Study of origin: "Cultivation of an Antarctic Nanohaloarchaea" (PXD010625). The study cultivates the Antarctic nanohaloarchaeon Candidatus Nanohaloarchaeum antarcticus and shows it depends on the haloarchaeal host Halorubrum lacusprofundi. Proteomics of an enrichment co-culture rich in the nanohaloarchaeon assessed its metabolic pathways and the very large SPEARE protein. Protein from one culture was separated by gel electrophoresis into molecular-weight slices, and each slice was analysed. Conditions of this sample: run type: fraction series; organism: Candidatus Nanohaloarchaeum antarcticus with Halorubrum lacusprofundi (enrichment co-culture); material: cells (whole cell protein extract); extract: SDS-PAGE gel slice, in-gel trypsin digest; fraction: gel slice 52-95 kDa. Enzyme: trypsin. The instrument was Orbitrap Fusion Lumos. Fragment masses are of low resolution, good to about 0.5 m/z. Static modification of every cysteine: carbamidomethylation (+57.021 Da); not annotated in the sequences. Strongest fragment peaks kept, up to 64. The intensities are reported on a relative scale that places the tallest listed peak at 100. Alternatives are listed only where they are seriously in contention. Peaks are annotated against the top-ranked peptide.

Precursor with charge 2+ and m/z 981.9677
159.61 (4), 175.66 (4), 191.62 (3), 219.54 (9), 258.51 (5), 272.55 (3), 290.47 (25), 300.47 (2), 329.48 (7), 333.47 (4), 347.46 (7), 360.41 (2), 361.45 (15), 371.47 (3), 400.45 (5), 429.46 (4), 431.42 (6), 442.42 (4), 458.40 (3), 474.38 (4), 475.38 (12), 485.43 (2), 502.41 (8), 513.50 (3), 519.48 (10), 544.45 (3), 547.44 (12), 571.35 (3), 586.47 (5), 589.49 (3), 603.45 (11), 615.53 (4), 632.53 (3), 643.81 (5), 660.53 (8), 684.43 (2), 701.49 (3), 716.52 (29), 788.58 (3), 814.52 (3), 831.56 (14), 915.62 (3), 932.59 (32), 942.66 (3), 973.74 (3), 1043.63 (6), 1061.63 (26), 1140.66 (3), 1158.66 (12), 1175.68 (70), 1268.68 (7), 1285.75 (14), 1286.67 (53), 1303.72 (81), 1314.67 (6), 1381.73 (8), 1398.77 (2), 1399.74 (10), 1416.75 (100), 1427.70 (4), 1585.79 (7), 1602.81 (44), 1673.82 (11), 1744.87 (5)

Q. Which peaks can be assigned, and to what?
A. y(2) or b(3) (290.47) | a(4) (333.47) | y(3) (347.46) | b(4) (361.45) | y(4) (475.38) | a(5) (519.48) | b(5) (547.44) | y(5)-NH3 (586.47) | y(5) (603.45) | a(6) (632.53) | b(6) (660.53) | y(6) (716.52) | b(7) (788.58) | y(7)-NH3 (814.52) | y(7) (831.56) | y(8)-NH3 (915.62) | y(8) (932.59) | y(9)-H2O (1043.63) | y(9) (1061.63) | y(10)-NH3 (1158.66) | y(10) (1175.68) | y(11)-H2O (1285.75) | y(11)-NH3 (1286.67) | y(11) (1303.72) | y(12)-H2O (1398.77) | y(12)-NH3 (1399.74) | y(12) (1416.75) | y(13)-NH3 (1585.79) | y(13) (1602.81) | y(14) or b(15) (1673.82) | y(15) (1744.87)

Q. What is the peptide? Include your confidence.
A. AFAAWLQNETDLQQGDR
P(correct): 0.99

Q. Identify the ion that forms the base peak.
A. Peak m/z 1416.75 -> y(12): the last 12 residues (LQNETDLQQGDR), charge 1+.